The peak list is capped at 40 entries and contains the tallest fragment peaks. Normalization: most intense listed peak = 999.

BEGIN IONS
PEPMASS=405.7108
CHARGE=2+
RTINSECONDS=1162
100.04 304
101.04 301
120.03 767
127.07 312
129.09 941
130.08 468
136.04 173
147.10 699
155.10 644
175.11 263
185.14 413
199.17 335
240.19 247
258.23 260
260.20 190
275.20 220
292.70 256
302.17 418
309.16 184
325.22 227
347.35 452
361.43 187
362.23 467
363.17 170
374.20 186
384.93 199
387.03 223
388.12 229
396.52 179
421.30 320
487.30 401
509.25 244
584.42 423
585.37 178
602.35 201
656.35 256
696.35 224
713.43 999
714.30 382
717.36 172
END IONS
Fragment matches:
- y_1, 147.10
- y_2, 275.20
- y_3, 362.23
- y_4, 509.25
- y_5, 656.35
- y_6, 713.43
- b_2, 155.10
- b_3, 302.17
- y_1-H2O, 129.09
- y_2-NH3, 258.23
- y_6-NH3, 696.35
- a_2, 127.07
- imm(F), 120.03
- y_6 iso1, 714.30
Candidates, best first: {"PGFFSQK": "firm, 99%"}
Modified residues: none | Formula: C39H55N9O10 | Intensity explained: 50% | Backbone bonds with an ion: 6 of 6 | From protein: Extracellular solute-binding protein family 1 (Ccel_2112, B8I424) | Taxon: Ruminiclostridium cellulolyticum | Neutral mass: 809.407 Da

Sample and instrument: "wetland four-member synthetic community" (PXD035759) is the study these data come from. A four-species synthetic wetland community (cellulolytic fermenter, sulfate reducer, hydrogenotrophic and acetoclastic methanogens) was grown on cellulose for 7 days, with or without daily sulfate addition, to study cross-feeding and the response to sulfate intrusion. Conditions of this sample: organism: Ruminiclostridium cellulolyticum + Desulfovibrio vulgaris + Methanospirillum hungatei + Methanosaeta concilii; strain: H10 + Hildenborough + JF-1 + GP6; material: cells (quad-culture cell pellet); medium: modified VM medium with 10 g/L cellulose. Proteins were cut into peptides with trypsin. Note that the data were acquired on LTQ Orbitrap Elite with HCD fragmentation. Fragments were measured at unit resolution, so match them within 0.5 m/z.